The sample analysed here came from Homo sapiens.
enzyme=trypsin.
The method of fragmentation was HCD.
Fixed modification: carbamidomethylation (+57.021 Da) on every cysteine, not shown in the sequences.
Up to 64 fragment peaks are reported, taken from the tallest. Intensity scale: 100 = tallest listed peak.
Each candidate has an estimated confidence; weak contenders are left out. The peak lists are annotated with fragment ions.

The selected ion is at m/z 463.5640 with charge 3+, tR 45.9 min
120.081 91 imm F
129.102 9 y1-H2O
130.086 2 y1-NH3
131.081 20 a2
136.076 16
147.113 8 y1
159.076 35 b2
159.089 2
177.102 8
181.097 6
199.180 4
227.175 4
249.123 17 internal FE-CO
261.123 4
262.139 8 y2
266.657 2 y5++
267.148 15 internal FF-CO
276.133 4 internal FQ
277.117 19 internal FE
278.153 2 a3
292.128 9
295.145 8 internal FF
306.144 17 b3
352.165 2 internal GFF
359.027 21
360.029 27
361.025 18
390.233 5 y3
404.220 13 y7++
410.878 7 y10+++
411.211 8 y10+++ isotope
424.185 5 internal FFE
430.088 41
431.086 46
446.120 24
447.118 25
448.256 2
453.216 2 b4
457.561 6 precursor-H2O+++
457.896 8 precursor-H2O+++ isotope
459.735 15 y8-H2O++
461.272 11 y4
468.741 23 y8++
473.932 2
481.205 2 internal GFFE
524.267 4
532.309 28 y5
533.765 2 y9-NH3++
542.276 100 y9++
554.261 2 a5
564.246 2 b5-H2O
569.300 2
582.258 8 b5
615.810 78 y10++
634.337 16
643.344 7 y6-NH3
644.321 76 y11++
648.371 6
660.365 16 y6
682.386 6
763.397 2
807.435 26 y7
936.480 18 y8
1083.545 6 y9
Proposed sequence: TGFFEFQAAKDK
Chance of being right: 99%
PTMs: none; Monoisotopic mass: 1387.6772 Da; Precursor mass error: -5.1 ppm; Intensity explained: 71%; Precursor neutral mass: 1387.670 Da; Order taken from the database: none